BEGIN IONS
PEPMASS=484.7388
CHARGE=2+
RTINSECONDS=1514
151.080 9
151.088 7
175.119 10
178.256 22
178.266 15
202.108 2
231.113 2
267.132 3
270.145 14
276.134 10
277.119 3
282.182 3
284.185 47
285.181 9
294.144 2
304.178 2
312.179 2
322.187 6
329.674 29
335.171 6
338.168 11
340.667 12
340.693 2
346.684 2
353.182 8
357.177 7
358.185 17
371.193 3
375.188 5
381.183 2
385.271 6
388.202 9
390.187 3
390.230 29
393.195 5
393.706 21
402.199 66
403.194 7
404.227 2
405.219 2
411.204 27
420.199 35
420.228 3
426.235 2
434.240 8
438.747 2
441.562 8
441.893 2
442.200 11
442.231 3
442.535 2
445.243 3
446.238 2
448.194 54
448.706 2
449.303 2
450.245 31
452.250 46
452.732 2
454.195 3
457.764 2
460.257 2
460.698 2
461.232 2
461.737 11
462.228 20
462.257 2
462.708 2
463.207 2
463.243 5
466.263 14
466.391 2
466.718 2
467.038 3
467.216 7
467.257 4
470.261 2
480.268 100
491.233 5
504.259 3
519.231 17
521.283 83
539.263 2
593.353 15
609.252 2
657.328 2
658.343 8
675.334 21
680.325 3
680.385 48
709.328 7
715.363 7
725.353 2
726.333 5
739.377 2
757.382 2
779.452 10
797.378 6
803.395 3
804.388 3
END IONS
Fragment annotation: 276.134 y2-H2O, 277.119 y2-NH3, 294.144 y2, 329.674 y5++, 338.168 b7++, 358.185 y6++, 393.195 b8-H2O++, 393.706 y7++, 402.199 b8++, 420.199 a5, 448.194 b5, 450.245 y3, 491.233 a6, 504.259 y4-NH3, 519.231 b6, 521.283 y4, 658.343 y5, 675.334 b7, 715.363 y6, 803.395 b8
Likeliest peptide: (pyro)-QAAGHARQF
Estimated confidence: near certain, 99%
Modifications: cyclisation to pyroglutamate on the N-terminus
Elemental formula: C42H61N15O12
Calculated mass: 967.4624 Da
Share of listed intensity explained: 39%
Backbone bonds with an ion: 7 of 8
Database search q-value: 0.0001
Protein's organism: Homo sapiens
Precursor neutral mass: 967.463 Da
Likely interfering peptide: STVSLPAHR/2 at m/z 484.27, with 175.119 y1, 312.179 y2, 375.188 b4, 480.268 y4, 593.353 y5, 680.385 y6, 779.452 y7

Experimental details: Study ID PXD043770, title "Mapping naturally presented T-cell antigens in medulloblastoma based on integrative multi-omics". Species: Homo sapiens. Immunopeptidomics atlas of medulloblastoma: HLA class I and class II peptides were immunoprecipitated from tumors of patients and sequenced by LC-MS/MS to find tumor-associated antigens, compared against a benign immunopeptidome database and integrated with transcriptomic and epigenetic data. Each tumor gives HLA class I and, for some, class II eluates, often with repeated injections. The sample: material: brain tumor tissue; clinical group: medulloblastoma; extract: HLA class I immunoprecipitation (W6/32). No protease step here; the peptides were measured undigested. Fragmentation was carried out by CID, with Orbitrap Fusion Lumos as the instrument.